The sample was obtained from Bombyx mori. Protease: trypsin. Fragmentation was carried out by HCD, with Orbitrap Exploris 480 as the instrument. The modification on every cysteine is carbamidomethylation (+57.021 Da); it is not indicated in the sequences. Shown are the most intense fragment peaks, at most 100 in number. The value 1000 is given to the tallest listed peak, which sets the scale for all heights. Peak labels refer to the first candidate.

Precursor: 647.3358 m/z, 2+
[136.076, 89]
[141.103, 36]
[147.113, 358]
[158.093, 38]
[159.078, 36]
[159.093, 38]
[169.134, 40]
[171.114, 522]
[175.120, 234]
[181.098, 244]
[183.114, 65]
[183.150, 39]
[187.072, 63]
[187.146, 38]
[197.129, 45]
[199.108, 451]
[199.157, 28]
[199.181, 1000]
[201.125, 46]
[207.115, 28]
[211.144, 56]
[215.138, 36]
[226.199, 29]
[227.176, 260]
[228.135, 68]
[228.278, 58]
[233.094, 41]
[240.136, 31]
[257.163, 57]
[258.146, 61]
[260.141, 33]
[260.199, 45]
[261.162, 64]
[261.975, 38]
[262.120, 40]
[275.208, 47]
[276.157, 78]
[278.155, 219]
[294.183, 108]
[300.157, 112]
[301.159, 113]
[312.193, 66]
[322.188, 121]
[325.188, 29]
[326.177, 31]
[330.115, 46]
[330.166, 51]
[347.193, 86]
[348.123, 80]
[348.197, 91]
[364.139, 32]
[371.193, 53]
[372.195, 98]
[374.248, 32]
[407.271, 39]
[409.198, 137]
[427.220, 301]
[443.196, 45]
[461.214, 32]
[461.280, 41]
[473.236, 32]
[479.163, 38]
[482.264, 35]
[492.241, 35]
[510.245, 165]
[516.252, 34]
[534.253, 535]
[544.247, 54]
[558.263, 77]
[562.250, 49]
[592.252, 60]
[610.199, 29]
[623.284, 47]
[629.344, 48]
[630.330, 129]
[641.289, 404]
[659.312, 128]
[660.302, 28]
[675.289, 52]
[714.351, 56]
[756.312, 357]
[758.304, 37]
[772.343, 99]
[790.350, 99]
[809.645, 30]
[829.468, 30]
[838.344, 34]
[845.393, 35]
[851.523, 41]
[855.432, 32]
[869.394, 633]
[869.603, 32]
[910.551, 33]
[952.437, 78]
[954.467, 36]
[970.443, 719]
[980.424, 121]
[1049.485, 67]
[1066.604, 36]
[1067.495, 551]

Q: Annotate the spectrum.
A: y1 = 147.11, y2 = 278.16, y3 = 409.20, y4 = 510.25, y5 = 641.29, y6 = 756.31, y7 = 869.39, y8 = 970.44, y9 = 1067.50, y9++ = 534.25, b2 = 227.18, y8-H2O = 952.44, y9-H2O = 1049.49, b4-H2O = 407.27, a2 = 199.18, int PT-CO = 171.11, int PT-H2O = 181.10, int LP-CO = 183.15, int TL-CO = 187.15, int TL-H2O = 197.13, int PT = 199.11, int LP = 211.14, int TL = 215.14, int MT = 233.09, int LPT-H2O = 294.18, int LPT = 312.19, int DMT-H2O = 330.12, int TLD = 330.17, int DMT = 348.12, int MTM = 364.14, int PTLD = 427.22, int DMTM = 479.16, int PTLDM = 558.26, int PTLDMT = 659.31

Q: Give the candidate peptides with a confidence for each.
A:
1) LLPTLDMTMMK (0.99)

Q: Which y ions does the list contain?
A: y1, y2, y3, y4, y5, y6, y7, y8 and y9.

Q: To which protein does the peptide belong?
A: Sex-specific storage-protein 1 (SP1, P09179), residues 646 to 656 (not unique: other genes encoding it, 1).

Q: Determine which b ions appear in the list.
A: b2.

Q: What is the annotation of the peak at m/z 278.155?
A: The peak at m/z 278.155 is assigned to y2, which represents the last 2 residues (MK), charge 1+.